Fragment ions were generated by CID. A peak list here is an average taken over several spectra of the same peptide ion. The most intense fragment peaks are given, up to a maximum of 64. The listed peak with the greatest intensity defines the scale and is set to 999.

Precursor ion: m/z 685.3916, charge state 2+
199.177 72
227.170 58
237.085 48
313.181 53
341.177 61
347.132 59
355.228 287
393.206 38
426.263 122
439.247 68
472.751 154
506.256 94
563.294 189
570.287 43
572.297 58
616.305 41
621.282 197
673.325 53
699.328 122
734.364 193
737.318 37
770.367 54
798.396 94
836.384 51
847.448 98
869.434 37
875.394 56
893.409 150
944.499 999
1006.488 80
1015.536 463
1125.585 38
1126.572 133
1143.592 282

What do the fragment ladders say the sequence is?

Precursor m/z 685.3916 at 2+ works out to 1368.769 Da neutral mass.

Here is the y series, read from the C-terminus and starting from water plus a proton (19.018):
y(n) 506.256: +487.238 = residues not identified by this step
y(n) 621.282: +115.026 = D
y(n) 734.364: +113.082 = L/I
y(n) 847.448: +113.084 = L/I
y(n) 944.499: +97.051 = P
y(n) 1015.536: +71.037 = A
y(n) 1143.592: +128.056 = Q
The last y ion falls 226.18 short of MH+, which corresponds to perhaps L/I + L/I

b ladder, read from the N-terminal end, beginning with a proton (1.007):
b2 227.170: +226.163 = perhaps L/I + L/I
b3 355.228: +128.058 = Q
b4 426.263: +71.035 = A

Sequence with mass gaps: <gap 226.163>QAPLLD<gap 487.238>. Each L may be isoleucine.

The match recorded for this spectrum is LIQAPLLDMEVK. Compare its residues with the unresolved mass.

226.163 = LI (calculated 226.168)
487.238 = MEVK (calculated 487.246)
Peptide mass: 1368.769 Da (calculated).

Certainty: very strong
Labelled peaks: 506.256 (y4), 621.282 (y5), 734.364 (y6), 847.448 (y7), 944.499 (y8), 472.751 (y8²⁺), 1015.536 (y9), 1143.592 (y10), 572.297 (y10²⁺), 227.170 (b2), 355.228 (b3), 426.263 (b4), 1125.585 (y10-H2O), 1126.572 (y10-NH3), 563.294 (y10-H2O²⁺), 199.177 (a2), 313.181 (int(IQA)), 439.247 (int(PLLD)), 570.287 (int(PLLDM)), 699.328 (int(PLLDME))